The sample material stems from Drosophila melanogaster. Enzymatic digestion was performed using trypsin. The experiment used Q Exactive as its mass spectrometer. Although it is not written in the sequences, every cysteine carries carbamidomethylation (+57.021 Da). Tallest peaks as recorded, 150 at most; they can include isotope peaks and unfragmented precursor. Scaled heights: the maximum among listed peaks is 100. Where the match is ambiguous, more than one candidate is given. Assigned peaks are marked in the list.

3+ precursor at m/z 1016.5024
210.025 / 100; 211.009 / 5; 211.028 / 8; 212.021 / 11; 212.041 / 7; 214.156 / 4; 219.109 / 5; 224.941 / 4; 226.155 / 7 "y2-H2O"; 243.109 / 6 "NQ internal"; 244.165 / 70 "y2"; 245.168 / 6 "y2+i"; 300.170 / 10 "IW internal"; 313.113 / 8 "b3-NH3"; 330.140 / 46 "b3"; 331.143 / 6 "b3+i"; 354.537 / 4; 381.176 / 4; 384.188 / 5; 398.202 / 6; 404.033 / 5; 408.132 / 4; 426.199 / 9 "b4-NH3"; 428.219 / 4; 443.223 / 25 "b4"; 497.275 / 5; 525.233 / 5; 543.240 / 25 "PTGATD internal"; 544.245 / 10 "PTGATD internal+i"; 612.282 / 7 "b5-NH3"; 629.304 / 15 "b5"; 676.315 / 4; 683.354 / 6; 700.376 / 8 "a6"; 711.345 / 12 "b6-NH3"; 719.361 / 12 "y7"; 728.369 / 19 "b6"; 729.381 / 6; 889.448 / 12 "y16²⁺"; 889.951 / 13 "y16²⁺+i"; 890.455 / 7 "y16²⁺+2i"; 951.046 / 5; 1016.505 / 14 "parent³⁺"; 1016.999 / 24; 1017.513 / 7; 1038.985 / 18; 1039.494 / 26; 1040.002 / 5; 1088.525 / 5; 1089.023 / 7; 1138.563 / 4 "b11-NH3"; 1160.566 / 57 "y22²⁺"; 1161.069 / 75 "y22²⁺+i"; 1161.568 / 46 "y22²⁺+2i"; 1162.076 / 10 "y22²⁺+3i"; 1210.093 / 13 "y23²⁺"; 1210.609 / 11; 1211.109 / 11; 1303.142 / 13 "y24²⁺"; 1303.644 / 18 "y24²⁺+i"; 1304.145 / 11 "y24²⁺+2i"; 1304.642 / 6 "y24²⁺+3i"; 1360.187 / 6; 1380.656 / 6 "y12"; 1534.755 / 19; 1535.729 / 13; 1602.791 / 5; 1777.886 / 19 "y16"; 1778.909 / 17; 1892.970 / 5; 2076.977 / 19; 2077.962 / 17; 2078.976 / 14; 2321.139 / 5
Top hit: SNQIWVPTGATDPATKEQQYISSSVDPK (90%)
Calculated monoisotopic mass: 3046.4884 Da | Bond coverage: 8 of 27 | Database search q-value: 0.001 | Protein: Protein 4.1 homolog (cora, Q9V8R9) | Residues: 1126-1153 | Taxon: Drosophila melanogaster | Order not fixed by the main ion series: S1-Q3, P7-D12, P13-K16, E17-I21, S22-D26, P27-K28